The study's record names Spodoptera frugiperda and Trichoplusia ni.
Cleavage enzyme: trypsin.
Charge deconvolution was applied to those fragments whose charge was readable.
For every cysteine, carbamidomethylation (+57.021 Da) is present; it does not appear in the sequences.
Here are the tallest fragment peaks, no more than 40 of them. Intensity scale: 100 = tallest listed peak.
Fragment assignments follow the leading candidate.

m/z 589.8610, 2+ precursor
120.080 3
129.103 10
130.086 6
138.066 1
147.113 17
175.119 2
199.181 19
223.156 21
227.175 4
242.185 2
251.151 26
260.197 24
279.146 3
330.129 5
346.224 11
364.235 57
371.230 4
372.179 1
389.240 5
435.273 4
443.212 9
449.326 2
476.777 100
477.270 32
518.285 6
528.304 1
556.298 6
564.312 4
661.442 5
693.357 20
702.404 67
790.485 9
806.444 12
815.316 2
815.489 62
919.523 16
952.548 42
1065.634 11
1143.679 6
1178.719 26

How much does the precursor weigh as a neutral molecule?
By the relation M = (m/z − 1.00728) × 2, M is 1177.707 Da.

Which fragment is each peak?
mz,ion
147.113,y1
260.197,y2
389.240,y3
518.285,y4
702.404,y6
815.489,y7
952.548,y8
476.777,y8²⁺
1065.634,y9
227.175,b2
364.235,b3
661.442,b6
790.485,b7
919.523,b8
129.103,y1-H2O
130.086,y1-NH3
242.185,y2-H2O
371.230,y3-H2O
346.224,b3-H2O
199.181,a2
1178.719,p
223.156,internal-IH-CO
251.151,internal-IH
330.129,internal-AEE
372.179,internal-EEL
435.273,internal-HILA
443.212,internal-LAEE

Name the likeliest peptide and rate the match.
LIHILAEELK (99%)